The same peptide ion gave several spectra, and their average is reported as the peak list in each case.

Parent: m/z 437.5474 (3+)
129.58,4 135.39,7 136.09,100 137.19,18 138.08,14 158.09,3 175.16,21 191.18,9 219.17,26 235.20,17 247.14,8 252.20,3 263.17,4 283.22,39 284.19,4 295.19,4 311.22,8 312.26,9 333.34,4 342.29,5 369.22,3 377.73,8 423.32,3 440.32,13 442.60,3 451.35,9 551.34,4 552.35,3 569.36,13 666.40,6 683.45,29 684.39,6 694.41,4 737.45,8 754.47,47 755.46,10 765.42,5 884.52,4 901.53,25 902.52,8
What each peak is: y(1) 175.16 | y(2) 312.26 | y(3) 440.32 | y(4) 569.36 | y(5) 683.45 | y(5)²⁺ 342.29 | y(6) 754.47 | y(6)²⁺ 377.73 | y(7) 901.53 | y(7)²⁺ 451.35 | b(2) 311.22 | y(1)-NH3 158.09 | y(2)-NH3 295.19 | y(3)-NH3 423.32 | y(4)-H2O 551.34 | y(5)-NH3 666.40 | y(5)-H2O²⁺ 333.34 | y(6)-NH3 737.45 | a(2) 283.22 | immonium Y 136.09 | y(5) 13C 684.39 | y(6) 13C 755.46 | y(7) 13C 902.52
Top candidate: FYVFANEQHR
Match confidence: high, 99%
Other possibilities: none
Modifications: none
Calculated monoisotopic mass: 1309.6204 Da
Explained intensity: 74%
Cleavages seen: 8 of 9
Order not fixed by the main ion series: F1-Y2

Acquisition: The sample derives from Zea mays. MS/MS fragmentation: HCD. Fragments were measured at unit resolution, so match them within 0.5 m/z.